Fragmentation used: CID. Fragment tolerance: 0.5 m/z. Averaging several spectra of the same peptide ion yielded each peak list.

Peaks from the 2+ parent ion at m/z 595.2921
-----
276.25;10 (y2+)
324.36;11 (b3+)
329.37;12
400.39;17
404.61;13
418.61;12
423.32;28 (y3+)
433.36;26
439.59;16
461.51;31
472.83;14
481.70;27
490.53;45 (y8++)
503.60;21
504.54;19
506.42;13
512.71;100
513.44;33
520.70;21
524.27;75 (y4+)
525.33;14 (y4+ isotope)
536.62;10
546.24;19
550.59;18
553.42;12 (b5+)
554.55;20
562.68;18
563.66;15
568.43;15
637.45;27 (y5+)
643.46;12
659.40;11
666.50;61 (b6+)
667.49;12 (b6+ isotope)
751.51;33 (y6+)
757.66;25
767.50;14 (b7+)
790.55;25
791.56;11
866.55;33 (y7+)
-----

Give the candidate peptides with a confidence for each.
Q[-17.0265]VLDNLTM[+15.9949]EK
Assignment confidence: 99%

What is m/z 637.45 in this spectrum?
That's y5+ at m/z 637.45, in other words the last 5 residues (LTMEK), charge 1+.

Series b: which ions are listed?
b3, b5, b6 and b7.

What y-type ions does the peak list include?
y2, y3, y4, y5, y6, y7 and y8.